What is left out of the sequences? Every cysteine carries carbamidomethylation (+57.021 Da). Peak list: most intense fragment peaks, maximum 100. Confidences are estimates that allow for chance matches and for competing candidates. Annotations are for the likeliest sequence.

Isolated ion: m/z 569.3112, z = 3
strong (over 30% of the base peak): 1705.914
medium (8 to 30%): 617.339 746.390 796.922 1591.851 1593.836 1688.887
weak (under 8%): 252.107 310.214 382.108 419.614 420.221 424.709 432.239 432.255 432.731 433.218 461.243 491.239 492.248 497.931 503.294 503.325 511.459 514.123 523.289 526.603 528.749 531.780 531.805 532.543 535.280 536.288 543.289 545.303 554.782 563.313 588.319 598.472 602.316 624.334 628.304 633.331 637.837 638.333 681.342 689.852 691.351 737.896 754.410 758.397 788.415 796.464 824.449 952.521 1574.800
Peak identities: y4 at 432.255, y5 +A at 503.294, y6 +N at 617.339, y7 +H at 754.410, y10++ +PEQ at 554.782, y12++ +NR at 689.852, y13++ +L at 746.390, y13+++ at 497.931, y14++ +T at 796.922, b7 at 824.449, b8 +Q at 952.521, b9++ +H at 545.303, b10++ +N at 602.316, b11++ +A at 637.837, b13++ +LS at 737.896, y8-H2O++ at 432.731, y8-NH3++ at 433.218, y12-NH3++ at 681.342, y14-H2O at 1574.800, y14-NH3++ at 788.415, b3-H2O at 310.214, b9-H2O++ at 536.288, parent-H2O+++ at 563.313, parent at 1705.914
Suggested sequence: LTLNRPEQHNALSGR, 0.99
Elemental formula: C71H120N26O23
Mass error: +5.7 ppm
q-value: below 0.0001
Source protein: Enoyl-CoA hydratase/isomerase family protein (BruAb1_0016, Q57FZ6)
Observed mass: 1704.912 Da

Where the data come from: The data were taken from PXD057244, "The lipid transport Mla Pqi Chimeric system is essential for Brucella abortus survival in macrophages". The biological material was derived from Brucella abortus. Sample details: material: cell lysate; extract: Strep-tag affinity pull-down of MpcA (MagStrep XT beads). Protein cleavage by trypsin. Acquisition instrument: timsTOF Pro.